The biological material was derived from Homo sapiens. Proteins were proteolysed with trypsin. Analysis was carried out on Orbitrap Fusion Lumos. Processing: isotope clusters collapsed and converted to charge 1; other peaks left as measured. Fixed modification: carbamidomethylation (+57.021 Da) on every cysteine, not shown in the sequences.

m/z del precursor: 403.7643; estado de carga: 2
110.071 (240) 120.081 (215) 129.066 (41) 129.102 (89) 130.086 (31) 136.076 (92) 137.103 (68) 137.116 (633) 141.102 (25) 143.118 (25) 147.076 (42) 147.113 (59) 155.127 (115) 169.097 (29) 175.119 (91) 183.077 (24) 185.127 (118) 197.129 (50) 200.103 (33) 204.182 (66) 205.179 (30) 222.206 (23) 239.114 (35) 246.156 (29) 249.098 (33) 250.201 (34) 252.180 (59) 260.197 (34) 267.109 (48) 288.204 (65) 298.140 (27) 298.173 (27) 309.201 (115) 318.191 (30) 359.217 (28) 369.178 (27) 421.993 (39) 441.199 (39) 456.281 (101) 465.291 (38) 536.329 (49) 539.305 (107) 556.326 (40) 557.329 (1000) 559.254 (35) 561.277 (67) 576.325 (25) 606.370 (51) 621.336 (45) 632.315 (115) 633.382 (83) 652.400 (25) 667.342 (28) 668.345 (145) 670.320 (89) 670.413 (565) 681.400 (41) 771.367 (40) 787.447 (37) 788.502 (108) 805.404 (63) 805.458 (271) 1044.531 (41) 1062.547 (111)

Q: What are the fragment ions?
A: 185.127 y1; 222.206 a2; 246.156 b5-H2O 2+; 250.201 b2; 456.281 y4; 557.329 y5; 652.400 y6-H2O; 670.413 y6

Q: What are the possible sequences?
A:
1. K(+8)ITSALR(+10) (prob. 0.98)

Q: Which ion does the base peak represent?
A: The signal at m/z 557.329 is annotated y5: the last 5 residues (TSALR), charge 1+.